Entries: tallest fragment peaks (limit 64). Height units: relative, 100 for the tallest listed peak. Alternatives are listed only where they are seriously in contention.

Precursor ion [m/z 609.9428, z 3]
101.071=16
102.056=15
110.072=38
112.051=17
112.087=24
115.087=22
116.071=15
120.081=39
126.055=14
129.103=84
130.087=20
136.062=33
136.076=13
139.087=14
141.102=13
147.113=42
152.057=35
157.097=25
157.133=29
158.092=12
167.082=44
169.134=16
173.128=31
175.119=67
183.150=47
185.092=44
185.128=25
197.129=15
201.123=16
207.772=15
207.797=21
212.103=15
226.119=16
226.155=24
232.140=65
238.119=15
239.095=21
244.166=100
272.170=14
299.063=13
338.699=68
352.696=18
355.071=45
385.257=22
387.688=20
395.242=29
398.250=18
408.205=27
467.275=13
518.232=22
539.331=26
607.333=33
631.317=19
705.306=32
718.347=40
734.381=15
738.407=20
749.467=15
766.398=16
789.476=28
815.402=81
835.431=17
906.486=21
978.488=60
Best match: RIQS[+79.9663]AS[+79.9663]PIPSINGDGR
How sure: near certain, 99%
Elemental formula: C69H120N24O30P2
Theoretical neutral mass: 1826.8077 Da
Backbone bonds with an ion: 7 of 15
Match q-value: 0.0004
Source protein: Histone-lysine N-methyltransferase, H3 lysine-79 specific (dot-1, Q7SB74)
Protein positions: 94-109
Taxon: Neurospora crassa
Explained peaks:
- Q immonium, 101.071
- R-NH3 immonium, 112.087
- y1-NH3, 158.092
- y1, 175.119
- y2, 232.140
- b3, 398.250
- y8++, 408.205
- b4-H3PO4, 467.275
- y5, 518.232
- y6, 631.317
- b6-H3PO4, 705.306
- y7, 718.347
- y8, 815.402

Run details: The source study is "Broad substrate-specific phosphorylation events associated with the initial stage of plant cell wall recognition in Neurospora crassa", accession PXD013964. Organism of origin: Neurospora crassa. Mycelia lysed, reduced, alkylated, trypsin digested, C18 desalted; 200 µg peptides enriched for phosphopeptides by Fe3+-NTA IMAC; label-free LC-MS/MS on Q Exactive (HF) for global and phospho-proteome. Experimental condition: strain: FGSC 2489; genotype: wild type; medium: Vogel's salts, pre-grown on 2% sucrose; treatment: glucomannodextrins; dose: 2 mM; time: 2 minute; extract: IMAC phosphopeptide enrichment. Proteins were subjected to digestion with trypsin.